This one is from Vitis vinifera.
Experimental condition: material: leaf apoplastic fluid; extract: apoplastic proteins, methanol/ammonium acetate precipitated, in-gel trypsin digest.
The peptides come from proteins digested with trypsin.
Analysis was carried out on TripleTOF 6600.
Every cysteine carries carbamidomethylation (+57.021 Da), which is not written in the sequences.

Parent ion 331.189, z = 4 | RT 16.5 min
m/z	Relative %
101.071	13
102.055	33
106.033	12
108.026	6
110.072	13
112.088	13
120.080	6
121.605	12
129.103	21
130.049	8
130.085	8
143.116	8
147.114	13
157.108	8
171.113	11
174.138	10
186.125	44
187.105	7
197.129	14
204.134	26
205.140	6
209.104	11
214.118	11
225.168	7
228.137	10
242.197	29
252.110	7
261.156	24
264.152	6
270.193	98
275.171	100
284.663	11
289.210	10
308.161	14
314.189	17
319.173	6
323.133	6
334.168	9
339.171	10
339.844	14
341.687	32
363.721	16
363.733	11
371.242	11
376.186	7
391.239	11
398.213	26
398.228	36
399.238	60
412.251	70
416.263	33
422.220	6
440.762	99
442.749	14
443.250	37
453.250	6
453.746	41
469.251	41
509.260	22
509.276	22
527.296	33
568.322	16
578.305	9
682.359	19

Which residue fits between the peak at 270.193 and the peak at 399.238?
Delta = 129.045; match: glutamate (E) (residue mass 129.043).

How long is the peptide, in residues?
The peptide is 11 residues long.

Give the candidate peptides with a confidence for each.
RLEQLNVAHNK 0.99

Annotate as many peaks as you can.
- 101.071: imm. Q
- 102.055: imm. E
- 110.072: imm. H
- 112.088: imm. R-NH3
- 129.103: y1-H2O
- 130.085: y1-NH3
- 147.114: y1
- 242.197: a2
- 261.156: y2
- 264.152: b4++
- 270.193: b2
- 284.663: y5++
- 341.687: y6++
- 371.242: a3
- 398.213: y3
- 398.228: y7++
- 399.238: b3
- 422.220: int. NVAH
- 469.251: y4
- 509.276: b4-H2O
- 527.296: b4
- 568.322: y5
- 682.359: y6

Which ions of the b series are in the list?
b2, b3 and b4.